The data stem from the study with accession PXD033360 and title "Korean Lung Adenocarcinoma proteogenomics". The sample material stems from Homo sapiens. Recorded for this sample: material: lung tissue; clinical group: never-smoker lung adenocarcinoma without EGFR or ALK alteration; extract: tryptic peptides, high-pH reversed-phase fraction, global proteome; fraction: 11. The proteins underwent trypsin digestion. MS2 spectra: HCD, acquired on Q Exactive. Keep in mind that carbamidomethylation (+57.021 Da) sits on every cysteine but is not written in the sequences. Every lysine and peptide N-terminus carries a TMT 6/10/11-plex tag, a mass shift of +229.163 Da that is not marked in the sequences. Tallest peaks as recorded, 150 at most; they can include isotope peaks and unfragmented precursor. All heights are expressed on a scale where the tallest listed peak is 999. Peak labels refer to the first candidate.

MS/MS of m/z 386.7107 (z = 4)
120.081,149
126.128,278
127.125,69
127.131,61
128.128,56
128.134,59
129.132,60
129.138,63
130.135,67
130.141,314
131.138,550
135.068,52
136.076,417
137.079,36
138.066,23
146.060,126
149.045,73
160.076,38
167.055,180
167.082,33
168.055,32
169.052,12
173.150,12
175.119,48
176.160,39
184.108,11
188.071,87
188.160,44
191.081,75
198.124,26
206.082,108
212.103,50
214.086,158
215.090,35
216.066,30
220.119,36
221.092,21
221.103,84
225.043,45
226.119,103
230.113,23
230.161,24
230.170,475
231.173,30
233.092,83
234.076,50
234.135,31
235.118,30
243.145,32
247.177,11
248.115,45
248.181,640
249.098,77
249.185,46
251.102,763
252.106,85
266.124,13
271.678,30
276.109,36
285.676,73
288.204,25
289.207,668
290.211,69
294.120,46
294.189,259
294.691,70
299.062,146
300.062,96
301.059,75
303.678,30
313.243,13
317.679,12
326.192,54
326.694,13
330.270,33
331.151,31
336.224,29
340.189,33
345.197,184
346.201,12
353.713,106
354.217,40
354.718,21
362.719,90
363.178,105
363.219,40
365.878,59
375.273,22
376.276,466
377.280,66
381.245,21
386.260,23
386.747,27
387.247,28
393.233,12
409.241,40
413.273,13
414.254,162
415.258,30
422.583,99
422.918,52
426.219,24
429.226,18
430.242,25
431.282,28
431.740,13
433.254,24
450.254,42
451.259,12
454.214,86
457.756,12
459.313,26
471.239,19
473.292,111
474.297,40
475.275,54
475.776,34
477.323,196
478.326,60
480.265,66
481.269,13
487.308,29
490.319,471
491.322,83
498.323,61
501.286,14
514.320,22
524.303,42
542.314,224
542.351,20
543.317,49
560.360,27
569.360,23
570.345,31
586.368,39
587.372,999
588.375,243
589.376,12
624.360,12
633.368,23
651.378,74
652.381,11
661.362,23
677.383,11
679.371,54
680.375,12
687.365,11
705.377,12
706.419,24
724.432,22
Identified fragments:
376.276: y(1) +K
490.319: y(2) +N
587.372: y(3) +P
294.189: y(3)(2+)
724.432: y(4) +H
362.719: y(4)(2+)
475.275: y(6)(2+) +PQ
345.197: b(1) +D
473.292: y(2)-NH3
569.360: y(3)-H2O
570.345: y(3)-NH3
285.676: y(3)-NH3(2+)
706.419: y(4)-H2O
480.265: a(2)
363.178: internal-PQH
136.076: imm. Y
230.170: intact tag
126.128: tag reporter
127.125: tag reporter
127.131: tag reporter
128.128: tag reporter
128.134: tag reporter
129.132: tag reporter
129.138: tag reporter
130.135: tag reporter
130.141: tag reporter
131.138: tag reporter
137.079: imm. Y 13C
231.173: intact tag 13C
294.691: y(3)(2+) 13C
346.201: b(1) 13C
363.219: y(4)(2+) 13C
377.280: y(1) 13C
474.297: y(2)-NH3 13C
475.776: y(6)(2+) 13C
481.269: a(2) 13C
491.322: y(2) 13C
588.375: y(3) 13C
589.376: y(3) 13C2
Top hit: DYSPQHPNK
Confidence in the match: 0.98
Modified residues: only the fixed ones | Chemical formula: C63[13C]8H108N16[15N]2O20 | Calculated monoisotopic mass: 1542.8196 Da | Precursor mass error: -3.8 ppm | Explained intensity: 46% | Species: Homo sapiens | Neutral mass: 1542.814 Da